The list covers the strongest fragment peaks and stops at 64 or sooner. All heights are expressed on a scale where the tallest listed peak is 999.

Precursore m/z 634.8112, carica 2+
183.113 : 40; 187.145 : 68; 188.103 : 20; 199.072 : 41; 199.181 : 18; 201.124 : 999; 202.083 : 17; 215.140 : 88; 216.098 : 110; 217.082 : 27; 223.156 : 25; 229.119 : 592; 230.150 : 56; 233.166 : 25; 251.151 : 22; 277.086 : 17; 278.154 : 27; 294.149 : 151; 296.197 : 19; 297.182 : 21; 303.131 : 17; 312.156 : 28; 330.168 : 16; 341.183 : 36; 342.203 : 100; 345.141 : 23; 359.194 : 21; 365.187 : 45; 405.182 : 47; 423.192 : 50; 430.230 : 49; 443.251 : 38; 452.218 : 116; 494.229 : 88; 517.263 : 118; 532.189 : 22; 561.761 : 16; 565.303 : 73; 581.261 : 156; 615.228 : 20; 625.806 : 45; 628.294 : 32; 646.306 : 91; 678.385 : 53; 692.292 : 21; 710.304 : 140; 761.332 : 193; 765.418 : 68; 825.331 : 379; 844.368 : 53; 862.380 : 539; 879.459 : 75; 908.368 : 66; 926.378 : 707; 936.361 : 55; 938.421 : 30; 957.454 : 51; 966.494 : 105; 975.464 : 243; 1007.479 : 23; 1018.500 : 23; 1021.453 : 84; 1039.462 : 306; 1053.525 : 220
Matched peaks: 278.15: y2+ +MK; 365.19: y3+ +S; 452.22: y4+ +S; 565.30: y5+ +I; 678.39: y6+ +L; 765.42: y7+ +S; 879.46: y8+ +N; 966.49: y9+ +S; 1053.53: y10+ +S; 216.10: b2+ +TN; 303.13: b3+ +S; 199.07: b2-NH3+; 188.10: a2+; 625.81: precursor-H2O++
Sequence: TNSSNSLISSMK
How sure: probable
Mods: none
Share of listed intensity explained: 14%
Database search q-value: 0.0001
Source protein: Nucleolar pre-ribosomal-associated protein 1 (URB1, P34241)
Residues: 753-764
Neutral mass: 1267.608 Da
Residues the ladder does not order: T1-N2, M11-K12

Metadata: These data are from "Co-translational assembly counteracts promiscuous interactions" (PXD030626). Organism(s): Saccharomyces cerevisiae. Recorded for this sample: material: affinity pull-down eluate. Peptides were generated by digestion with trypsin. The experiment used Orbitrap Fusion Lumos as its mass spectrometer. Where isotope peaks gave a fragment's charge, it was converted to its singly charged m/z.